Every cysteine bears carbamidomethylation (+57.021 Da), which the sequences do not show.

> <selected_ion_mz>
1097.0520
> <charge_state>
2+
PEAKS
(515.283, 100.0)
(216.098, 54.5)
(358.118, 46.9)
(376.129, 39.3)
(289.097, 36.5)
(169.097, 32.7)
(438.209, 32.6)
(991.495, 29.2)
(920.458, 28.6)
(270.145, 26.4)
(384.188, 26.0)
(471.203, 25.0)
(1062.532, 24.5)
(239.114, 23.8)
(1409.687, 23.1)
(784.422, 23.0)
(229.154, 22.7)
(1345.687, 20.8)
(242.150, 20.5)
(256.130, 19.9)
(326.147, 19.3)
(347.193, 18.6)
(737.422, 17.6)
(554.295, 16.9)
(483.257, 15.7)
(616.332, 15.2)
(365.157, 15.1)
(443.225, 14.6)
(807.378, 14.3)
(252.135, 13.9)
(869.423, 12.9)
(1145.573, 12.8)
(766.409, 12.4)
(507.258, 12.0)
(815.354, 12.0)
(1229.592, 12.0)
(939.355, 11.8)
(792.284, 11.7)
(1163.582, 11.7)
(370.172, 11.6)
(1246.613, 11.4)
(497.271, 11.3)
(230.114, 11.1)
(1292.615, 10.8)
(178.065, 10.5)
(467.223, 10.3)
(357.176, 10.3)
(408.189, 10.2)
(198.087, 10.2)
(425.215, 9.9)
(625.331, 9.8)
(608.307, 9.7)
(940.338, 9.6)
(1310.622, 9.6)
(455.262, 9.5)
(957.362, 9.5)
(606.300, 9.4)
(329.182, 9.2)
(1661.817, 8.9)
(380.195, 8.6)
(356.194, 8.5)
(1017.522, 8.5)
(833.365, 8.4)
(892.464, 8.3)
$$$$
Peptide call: THQAPASNIAATM[Oxidation]VPATPASQL
Estimated confidence: 99%
Formula: C93H153N27O32S
Monoisotopic mass: 2192.0896 Da
Cleavages seen: 13 of 21
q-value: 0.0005
From protein: TATA-box-binding protein (tbp-1, P32085)
Residues: 140-161
Neutral mass: 2192.089 Da
Identified fragments: 347.193: y3 +SQL | 515.283: y5 +PA | 616.332: y6 +T | 784.422: y8 +PA | 239.114: b2 +TH | 438.209: b4 +QA | 606.300: b6 +PA | 807.378: b8 +SN | 920.458: b9 +I | 991.495: b10 +A | 1062.532: b11 +A | 1163.582: b12 +T | 1310.622: b13 +M[Oxidation] | 1409.687: b14 +V | 242.150: y2-18 | 329.182: y3-18 | 497.271: y5-18 | 766.409: y8-18 | 1145.573: b12-18 | 1246.613: b13-64 | 1292.615: b13-18 | 1345.687: b14-64 | 892.464: a9 | 252.135: internal PAT-18 | 256.130: internal PAS | 270.145: internal PAT | 357.176: internal TPAS | 370.172: internal PASN | 384.188: internal PASQ | 483.257: internal PASNI | 554.295: internal PASNIA

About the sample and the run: Sample species: Caenorhabditis elegans. Proteolysis was carried out with chymotrypsin.